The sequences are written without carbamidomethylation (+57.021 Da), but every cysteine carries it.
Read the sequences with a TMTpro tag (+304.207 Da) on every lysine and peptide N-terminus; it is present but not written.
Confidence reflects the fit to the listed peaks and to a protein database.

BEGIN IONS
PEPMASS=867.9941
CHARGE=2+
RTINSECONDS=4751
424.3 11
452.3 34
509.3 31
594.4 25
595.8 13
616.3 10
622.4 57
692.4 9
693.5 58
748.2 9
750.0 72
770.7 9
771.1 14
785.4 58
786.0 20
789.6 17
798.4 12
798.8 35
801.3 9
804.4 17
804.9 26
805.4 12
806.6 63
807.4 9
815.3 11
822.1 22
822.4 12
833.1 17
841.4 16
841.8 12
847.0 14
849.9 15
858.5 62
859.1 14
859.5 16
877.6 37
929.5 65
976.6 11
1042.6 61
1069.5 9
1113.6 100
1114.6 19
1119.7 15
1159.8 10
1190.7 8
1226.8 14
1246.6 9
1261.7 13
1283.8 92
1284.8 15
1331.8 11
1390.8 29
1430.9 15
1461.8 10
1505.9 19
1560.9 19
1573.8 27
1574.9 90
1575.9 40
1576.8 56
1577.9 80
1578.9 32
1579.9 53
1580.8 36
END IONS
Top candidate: FGIALAGGQAAEAVR [possible] or FGLALAGGQAAEAVR [possible]
These differ only by I and L, which have the same mass.
Peak labels (first sequence): a1 = 424.3 | b1 = 452.3 | b2 = 509.3 | a3 = 594.4 | y6 = 616.3 | b3 = 622.4 | b4 = 693.5 | b5 = 806.6 | b5 13C = 807.4 | y9-NH3 = 841.4 | y9 = 858.5 | p-H2O 2+ = 859.1 | b6 = 877.6 | y10 = 929.5 | y11 = 1042.6 | y12 = 1113.6 | y12 13C = 1114.6 | b9 = 1119.7 | b10 = 1190.7 | y13 = 1226.8 | b11 = 1261.7 | y14 = 1283.8 | y14 13C = 1284.8 | b12 = 1390.8 | b13 = 1461.8 | b14 = 1560.9

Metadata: The material is from Streptomyces formicae. The protease here was trypsin. Data were collected with CID fragmentation on Orbitrap Eclipse. Fragment masses are of low resolution, good to about 0.5 m/z.